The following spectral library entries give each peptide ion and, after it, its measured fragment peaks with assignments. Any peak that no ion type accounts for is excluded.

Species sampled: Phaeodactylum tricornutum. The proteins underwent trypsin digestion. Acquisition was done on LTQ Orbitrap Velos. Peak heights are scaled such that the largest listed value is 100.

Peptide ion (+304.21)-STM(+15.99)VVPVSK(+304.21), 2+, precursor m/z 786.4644
{305.209, 24} = whole tag
{392.242, 47} = b1
{451.315, 31} = y1
{493.289, 19} = b2
{538.345, 43} = y2
{576.327, 52} = b3-CH4SO
{640.324, 40} = b3
{675.394, 61} = b4-CH4SO
{711.396, 15} = a4
{734.468, 100} = y4
{739.392, 40} = b4
{754.463, 14} = precursor-CH4SO++
{774.463, 59} = b5-CH4SO
{833.536, 10} = y5
{838.462, 27} = b5
Probability correct: 99%

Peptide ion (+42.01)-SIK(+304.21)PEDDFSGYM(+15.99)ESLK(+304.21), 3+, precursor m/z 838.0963
{136.076, 33} = immonium Y
{225.124, 6} = b2-H2O
{227.102, 5} = internal PE
{277.086, 9} = internal M(+15.99)E
{305.210, 12} = whole tag
{342.129, 5} = internal PED
{451.316, 50} = y1
{457.158, 18} = internal PEDD
{464.259, 5} = y5++
{564.399, 23} = y2
{647.433, 8} = a3
{651.432, 35} = y3
{657.428, 4} = b3-H2O
{675.432, 100} = b3
{762.465, 6} = y4-H2O
{780.474, 30} = y4
{863.510, 9} = y5-CH4SO
{927.511, 18} = y5
{1016.554, 5} = b6
{1083.601, 5} = y7-CH4SO
{1131.582, 16} = b7
{1147.592, 8} = y7
{1234.619, 5} = y8
{1278.653, 7} = b8
{1365.665, 6} = b9
{1422.704, 16} = b10
Probability correct: 99%

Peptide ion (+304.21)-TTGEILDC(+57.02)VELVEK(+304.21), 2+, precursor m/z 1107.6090
{133.043, 11} = immonium C(cam)
{276.064, 9} = internal DC(+57.02)
{305.210, 23} = whole tag
{389.148, 18} = internal LDC(+57.02)
{406.259, 33} = b1
{451.316, 48} = y1
{504.176, 9} = internal DC(+57.02)VE
{507.306, 19} = b2
{564.328, 14} = b3
{580.356, 29} = y2
{665.374, 24} = a4
{679.423, 12} = y3
{693.369, 100} = b4
{778.462, 14} = a5
{792.512, 13} = y4
{806.453, 56} = b5
{919.535, 23} = b6
{921.558, 11} = y5
{1034.563, 51} = b7
{1166.604, 8} = a8
{1194.599, 21} = b8
{1293.669, 16} = b9
{1422.701, 27} = b10
Probability correct: 99%